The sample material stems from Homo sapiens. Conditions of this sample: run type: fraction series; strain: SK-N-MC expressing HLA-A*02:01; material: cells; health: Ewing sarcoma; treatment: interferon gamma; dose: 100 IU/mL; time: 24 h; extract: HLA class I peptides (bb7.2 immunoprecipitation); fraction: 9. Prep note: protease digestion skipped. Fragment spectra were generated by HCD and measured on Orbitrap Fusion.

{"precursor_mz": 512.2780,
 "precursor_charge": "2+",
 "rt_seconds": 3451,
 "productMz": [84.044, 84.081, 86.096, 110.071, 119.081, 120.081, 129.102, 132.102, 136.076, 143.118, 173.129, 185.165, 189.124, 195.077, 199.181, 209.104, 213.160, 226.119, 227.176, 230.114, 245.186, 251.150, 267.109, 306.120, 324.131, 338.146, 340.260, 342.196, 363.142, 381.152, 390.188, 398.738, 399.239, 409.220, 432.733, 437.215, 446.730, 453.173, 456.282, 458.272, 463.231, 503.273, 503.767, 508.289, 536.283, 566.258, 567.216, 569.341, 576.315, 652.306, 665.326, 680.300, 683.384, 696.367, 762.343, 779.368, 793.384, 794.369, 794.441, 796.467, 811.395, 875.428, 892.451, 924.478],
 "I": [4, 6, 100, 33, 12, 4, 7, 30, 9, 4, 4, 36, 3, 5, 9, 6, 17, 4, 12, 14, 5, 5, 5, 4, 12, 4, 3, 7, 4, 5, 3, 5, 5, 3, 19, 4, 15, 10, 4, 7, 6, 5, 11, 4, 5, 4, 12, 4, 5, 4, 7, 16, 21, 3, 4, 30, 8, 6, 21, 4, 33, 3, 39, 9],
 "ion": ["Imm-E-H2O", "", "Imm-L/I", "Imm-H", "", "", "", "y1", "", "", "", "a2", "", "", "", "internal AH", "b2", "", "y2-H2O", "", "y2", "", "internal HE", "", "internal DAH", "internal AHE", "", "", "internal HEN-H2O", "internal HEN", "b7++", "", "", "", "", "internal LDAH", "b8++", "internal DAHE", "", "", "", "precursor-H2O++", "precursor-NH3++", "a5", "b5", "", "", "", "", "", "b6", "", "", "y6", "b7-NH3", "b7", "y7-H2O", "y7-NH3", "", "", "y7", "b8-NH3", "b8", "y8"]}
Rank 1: VLDAHENLL (99%)
Modified residues: none | Chemical formula: C45H74N12O15 | Calculated mass: 1022.5397 Da | Error: +1.7 ppm | Matched intensity: 66% | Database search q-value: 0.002 | Protein: AP-5 complex subunit sigma-1 (AP5S1, Q9NUS5) | Position in protein: 125-133 | Protein's organism: Homo sapiens